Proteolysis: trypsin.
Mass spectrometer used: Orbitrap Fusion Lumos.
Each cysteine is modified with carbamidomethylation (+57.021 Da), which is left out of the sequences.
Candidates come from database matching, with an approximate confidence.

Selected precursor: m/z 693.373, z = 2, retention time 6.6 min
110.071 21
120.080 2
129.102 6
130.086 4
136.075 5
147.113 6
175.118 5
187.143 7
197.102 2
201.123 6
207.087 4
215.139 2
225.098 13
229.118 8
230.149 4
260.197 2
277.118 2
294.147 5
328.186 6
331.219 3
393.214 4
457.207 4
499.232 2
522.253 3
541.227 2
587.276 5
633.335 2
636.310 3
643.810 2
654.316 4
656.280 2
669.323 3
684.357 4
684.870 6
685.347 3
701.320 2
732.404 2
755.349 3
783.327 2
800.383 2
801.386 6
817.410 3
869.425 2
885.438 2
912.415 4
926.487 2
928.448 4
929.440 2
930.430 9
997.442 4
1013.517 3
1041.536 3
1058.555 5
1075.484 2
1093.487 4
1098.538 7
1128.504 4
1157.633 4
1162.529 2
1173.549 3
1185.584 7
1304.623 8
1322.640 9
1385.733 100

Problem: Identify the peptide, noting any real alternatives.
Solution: EVVLQVEEERR (99%)

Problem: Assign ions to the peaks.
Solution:
- y1, 175.118
- y2, 331.219
- y6, 817.410
- y8, 1058.555
- y9, 1157.633
- b2, 229.118
- b3, 328.186
- b8, 926.487
- y5-NH3, 701.320
- y6-NH3, 800.383
- y7-NH3, 928.448
- y8-NH3, 1041.536
- a2, 201.123
- prec, 1385.733
Probably co-isolated: HSTQSLFEYM[Oxidation]K, 2+, precursor 693.82. Ions: y1 147.113, b2 225.098, y2 294.147, y3 457.207, b6 654.316, b7 801.386, b8 930.430, b9 1093.487